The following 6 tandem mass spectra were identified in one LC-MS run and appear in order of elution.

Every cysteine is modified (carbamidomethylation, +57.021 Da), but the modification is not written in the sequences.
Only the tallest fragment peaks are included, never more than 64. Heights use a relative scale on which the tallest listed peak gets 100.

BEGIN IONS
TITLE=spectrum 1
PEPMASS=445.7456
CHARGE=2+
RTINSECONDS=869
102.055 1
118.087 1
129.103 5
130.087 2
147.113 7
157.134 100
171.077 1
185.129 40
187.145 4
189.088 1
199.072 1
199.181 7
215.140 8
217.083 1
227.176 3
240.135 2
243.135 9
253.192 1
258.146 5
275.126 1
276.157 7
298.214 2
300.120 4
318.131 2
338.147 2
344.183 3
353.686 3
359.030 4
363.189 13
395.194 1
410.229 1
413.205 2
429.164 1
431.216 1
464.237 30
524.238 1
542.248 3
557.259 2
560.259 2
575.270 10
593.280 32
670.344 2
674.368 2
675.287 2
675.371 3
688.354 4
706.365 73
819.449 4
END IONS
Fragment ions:
157.13: a2+
706.37: y6+
185.13: b2+
593.28: y5+
464.24: y4+
363.19: y3+
575.27: y5-H2O+
243.14: int LE
215.14: int LE-CO
199.18: int LL-CO
147.11: y1+
276.16: y2+
129.10: y1-H2O+
258.15: y2-H2O+
688.35: y6-H2O+
819.45: y7+
300.12: int ETS-H2O
353.69: y6++
344.18: int LET
227.18: int LL
298.21: b3+
130.09: y1-NH3+
318.13: int ETS
217.08: int SE
171.08: int TS-H2O
102.06: Imm-E
199.07: int SE-H2O
431.22: int LETS
189.09: int TS
410.23: y7++
Plausible peptides:
* ALLETSEK, 99%
Elemental formula: C38H67N9O15; Monoisotopic mass: 889.4757 Da; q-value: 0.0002; Protein: Pro-epidermal growth factor (EGF, P01133); Taxon: Homo sapiens; Precursor neutral mass: 889.477 Da

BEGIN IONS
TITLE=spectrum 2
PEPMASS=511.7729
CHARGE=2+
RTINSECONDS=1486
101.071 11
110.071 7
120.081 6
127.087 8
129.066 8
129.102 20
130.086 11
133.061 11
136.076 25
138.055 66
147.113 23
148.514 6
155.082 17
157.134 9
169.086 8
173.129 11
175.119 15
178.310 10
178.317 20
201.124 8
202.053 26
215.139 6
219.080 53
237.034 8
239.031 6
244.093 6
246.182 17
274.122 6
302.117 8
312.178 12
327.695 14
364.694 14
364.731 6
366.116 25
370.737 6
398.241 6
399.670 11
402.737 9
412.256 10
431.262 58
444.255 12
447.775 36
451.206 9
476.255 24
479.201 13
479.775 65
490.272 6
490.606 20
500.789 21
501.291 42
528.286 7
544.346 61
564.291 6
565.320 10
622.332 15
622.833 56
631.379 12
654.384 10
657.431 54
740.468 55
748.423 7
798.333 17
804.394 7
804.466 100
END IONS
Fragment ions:
804.47: y7+
479.78: precursor-CH4SO++
544.35: y5+
431.26: y4+
740.47: y7-CH4SO+
657.43: y6+
219.08: b2+
366.12: b3+
476.26: y8++
147.11: y1+
129.10: y1-H2O+
155.08: b2-CH4SO+
246.18: y2+
479.20: b4+
444.26: y8-CH4SO++
130.09: y1-NH3+
101.07: Imm-Q
412.26: int LLGQ
402.74: y7++
451.21: a4+
302.12: b3-CH4SO+
528.29: b5-CH4SO+
398.24: int LGQV
370.74: y7-CH4SO++
Plausible peptides:
* AM[Oxidation]M[Oxidation]LLGQVK, 99%
Elemental formula: C43H79N11O13S2; Monoisotopic mass: 1021.5300 Da; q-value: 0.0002; Protein: Cholesteryl ester transfer protein (CETP, P11597); Taxon: Homo sapiens; Precursor neutral mass: 1021.531 Da

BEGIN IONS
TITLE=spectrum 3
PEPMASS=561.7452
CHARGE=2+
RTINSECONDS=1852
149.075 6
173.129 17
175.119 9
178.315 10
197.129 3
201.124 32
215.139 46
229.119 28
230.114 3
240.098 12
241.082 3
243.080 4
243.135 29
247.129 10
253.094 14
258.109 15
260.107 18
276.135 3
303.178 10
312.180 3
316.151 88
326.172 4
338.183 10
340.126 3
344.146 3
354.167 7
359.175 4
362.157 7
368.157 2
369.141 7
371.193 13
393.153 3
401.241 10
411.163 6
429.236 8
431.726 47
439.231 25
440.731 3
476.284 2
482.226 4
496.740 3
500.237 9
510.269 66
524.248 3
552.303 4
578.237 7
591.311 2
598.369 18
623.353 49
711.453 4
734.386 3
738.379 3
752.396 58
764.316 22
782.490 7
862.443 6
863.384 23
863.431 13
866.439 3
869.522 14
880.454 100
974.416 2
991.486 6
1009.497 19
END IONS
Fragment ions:
863.38: y6+
764.32: y5+
260.11: b2+
303.18: y2+
175.12: y1+
578.24: y4+
359.18: b3+
243.08: b2-NH3+
974.42: y7-NH3+
Plausible peptides:
* MQVWCDQR, 90%
Elemental formula: C46H71N15O14S2; Monoisotopic mass: 1121.4746 Da; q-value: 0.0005; Protein: Angiopoietin-related protein 2 (ANGPTL2, Q9UKU9); Taxon: Homo sapiens; Precursor neutral mass: 1121.476 Da
Likely interfering peptide: LEQEIATYR/2 at m/z 561.79, with b2+ 243.14, y2+ 338.18, b3+ 371.19, y3+ 439.23, b4+ 500.24, y4+ 510.27, y5+ 623.35, y6+ 752.40, y7+ 880.45, y8+ 1009.50

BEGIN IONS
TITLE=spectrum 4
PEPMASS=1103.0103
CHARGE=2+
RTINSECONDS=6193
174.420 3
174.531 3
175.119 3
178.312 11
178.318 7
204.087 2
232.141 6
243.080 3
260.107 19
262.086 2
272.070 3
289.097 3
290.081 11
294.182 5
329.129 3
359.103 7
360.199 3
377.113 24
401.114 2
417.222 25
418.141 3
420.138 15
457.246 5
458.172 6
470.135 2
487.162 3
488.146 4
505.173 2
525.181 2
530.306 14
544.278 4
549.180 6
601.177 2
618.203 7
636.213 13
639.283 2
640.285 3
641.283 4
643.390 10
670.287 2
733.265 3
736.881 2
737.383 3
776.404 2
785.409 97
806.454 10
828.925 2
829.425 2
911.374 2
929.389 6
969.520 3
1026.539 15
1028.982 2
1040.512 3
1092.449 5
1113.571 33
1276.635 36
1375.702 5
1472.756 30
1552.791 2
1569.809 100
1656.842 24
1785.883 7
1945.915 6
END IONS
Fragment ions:
1569.81: y14+
785.41: y14++
1276.64: y11+
1113.57: y10+
1472.76: y13+
417.22: y4+
1656.84: y15+
377.11: int CES
260.11: b2+
1026.54: y9+
420.14: b3+
530.31: y5+
636.21: b5+
290.08: int CE
806.45: y7+
643.39: y6+
1785.88: y16+
359.10: int CES-H2O
618.20: b5-H2O+
929.39: b8+
1945.92: y17+
549.18: b4+
232.14: y2+
457.25: int PPVY
1375.70: y12+
1092.45: b9+
294.18: int PPV
544.28: int PPVYS
175.12: y1+
360.20: y3+
272.07: int CE-H2O
969.52: y8+
289.10: int QC
418.14: int QCE
243.08: b2-NH3+
733.27: b6+
737.38: y13++ isotope
911.37: b8-H2O+
1028.98: y18-NH3++
829.43: y15++ isotope
505.17: int QCES
736.88: y13++
262.09: int CE-CO
1552.79: y14-NH3+
828.93: y15++
776.40: y14-H2O++
Plausible peptides:
* MQCESPPVYSGYYLLGQGR, 99%
Elemental formula: C97H145N25O30S2; Monoisotopic mass: 2204.0031 Da; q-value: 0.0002; Protein: Protein ELFN1 (ELFN1, P0C7U0); Taxon: Homo sapiens; Precursor neutral mass: 2204.006 Da

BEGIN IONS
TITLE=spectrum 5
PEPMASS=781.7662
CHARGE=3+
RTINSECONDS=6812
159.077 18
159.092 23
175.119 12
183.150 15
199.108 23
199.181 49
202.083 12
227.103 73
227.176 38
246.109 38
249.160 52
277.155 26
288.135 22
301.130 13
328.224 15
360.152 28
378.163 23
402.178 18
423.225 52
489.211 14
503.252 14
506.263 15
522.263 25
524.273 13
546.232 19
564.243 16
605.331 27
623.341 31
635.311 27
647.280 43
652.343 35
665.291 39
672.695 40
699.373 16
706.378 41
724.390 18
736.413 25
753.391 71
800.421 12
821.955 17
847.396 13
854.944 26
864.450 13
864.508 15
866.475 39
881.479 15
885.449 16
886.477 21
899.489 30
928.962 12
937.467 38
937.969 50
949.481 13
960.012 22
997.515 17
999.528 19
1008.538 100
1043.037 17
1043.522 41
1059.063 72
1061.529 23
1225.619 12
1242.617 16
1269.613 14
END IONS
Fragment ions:
1008.54: y17++
1059.06: y18++
199.18: a2+
706.38: y12-NH3++
672.70: y17+++
227.18: b2+
960.01: y16++
886.48: y15++
999.53: y17-H2O++
821.96: y14++
699.37: b12-NH3++
328.22: b3+
864.45: b15++
Plausible peptides:
* LITPFELTVEDRDTPDKLLK, 90%
Elemental formula: C106H175N25O34; Monoisotopic mass: 2342.2733 Da; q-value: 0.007; Protein: FRAS1-related extracellular matrix protein 2 (FREM2, Q5SZK8); Taxon: Homo sapiens; Precursor neutral mass: 2342.277 Da
Likely interfering peptide: REHSLIKPYQGVGSSSM[Oxidation]PLWDFQGSTMLTSQYVR/5 at m/z 781.19, with y1+ 175.12, y5+ 652.34, b6+ 736.41, y6+ 753.39, b7+ 864.51, y7+ 866.48, y8+ 997.52, y11+ 1242.62

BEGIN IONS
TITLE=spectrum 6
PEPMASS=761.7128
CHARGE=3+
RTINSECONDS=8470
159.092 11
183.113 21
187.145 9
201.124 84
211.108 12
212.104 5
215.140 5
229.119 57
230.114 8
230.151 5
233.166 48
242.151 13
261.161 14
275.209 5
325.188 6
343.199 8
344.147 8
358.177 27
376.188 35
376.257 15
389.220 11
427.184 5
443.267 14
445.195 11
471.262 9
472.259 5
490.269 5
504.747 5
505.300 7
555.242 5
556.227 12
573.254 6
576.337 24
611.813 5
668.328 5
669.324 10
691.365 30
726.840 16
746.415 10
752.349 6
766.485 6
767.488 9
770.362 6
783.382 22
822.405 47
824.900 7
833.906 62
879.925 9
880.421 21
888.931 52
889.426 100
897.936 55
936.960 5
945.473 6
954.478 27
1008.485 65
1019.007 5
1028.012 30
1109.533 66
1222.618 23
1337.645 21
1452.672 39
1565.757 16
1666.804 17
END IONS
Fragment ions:
889.43: y15-NH3++
201.12: a2+
1109.53: y9+
1008.49: y8+
833.91: y14++
229.12: b2+
897.94: y15++
888.93: y15-H2O++
233.17: int FI-CO
822.41: y7+
1452.67: y12+
376.19: b3+
691.37: y6+
1028.01: y17++
954.48: y16++
358.18: b3-H2O+
576.34: y5+
1222.62: y10+
783.38: y13++
1337.65: y11+
1666.80: y14+
1565.76: y13+
726.84: y12++
376.26: y3+
261.16: int FI
242.15: int IQ
211.11: b2-H2O+
159.09: Imm-W
445.20: int TLDD
389.22: int FIQ
669.32: y11++
187.15: int TL-CO
471.26: b4-H2O+
230.11: int QT
344.15: int LDD
343.20: int IQT
505.30: y4+
824.90: y14-H2O++
945.47: y16-H2O++
325.19: int IQT-H2O
275.21: y2+
490.27: int FIQT
1019.01: y17-H2O++
215.14: int TL
611.81: y10++
212.10: int QT-H2O
230.15: int TK
504.75: y8++
Plausible peptides:
* EVFIQTLDDLTWMDAETKK, 99%
Elemental formula: C102H159N23O34S; Monoisotopic mass: 2282.1141 Da; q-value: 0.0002; Protein: Neprilysin (MME, P08473); Taxon: Homo sapiens; Precursor neutral mass: 2282.117 Da

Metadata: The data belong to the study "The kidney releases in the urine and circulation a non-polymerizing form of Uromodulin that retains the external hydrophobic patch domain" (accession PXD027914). The sample originates from Homo sapiens. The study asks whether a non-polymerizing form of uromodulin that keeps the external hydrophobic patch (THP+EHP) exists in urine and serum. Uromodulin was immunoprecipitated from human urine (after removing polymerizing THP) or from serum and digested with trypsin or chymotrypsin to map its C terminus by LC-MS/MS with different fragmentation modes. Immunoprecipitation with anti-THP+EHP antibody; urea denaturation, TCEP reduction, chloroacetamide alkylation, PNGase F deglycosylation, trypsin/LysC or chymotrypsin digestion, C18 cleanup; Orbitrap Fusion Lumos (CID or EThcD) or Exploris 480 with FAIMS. The sample: method: Orbitrap Fusion Lumos, trypsin digest, EThcD. Peptides were produced with trypsin as the protease. Fragmentation method: HCD.